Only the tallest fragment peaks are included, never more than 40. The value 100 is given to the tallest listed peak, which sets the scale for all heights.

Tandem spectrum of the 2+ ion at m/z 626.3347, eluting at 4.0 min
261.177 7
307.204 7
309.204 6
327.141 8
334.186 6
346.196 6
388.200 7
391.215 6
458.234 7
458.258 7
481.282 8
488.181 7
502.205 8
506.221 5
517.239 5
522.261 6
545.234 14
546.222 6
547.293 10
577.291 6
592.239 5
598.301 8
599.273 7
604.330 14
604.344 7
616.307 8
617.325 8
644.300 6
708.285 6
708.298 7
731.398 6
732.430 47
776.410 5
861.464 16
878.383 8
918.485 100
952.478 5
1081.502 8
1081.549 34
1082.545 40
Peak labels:
ion	m/z
y8	861.46
y9	918.49
y10	1081.55
b8	878.38
precursor-H2O 2+	617.33
y10 isotope	1082.55
Peptide call: (+57.02)-IYGESAEAVKK - very likely, 85%
Monoisotopic mass: 1250.6507 Da
Error: +3.3 ppm
Cleavages seen: 4 of 10
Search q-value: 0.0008
Organism: Mus musculus
Observed mass: 1250.655 Da
Residues whose order the peaks leave open: E4-A8, V9-K11

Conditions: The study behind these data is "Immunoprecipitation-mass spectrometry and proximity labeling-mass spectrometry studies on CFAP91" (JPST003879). Species sampled: Mus musculus. The sample: method: nanoLC-MS/MS, timsTOF Pro. Enzyme: trypsin.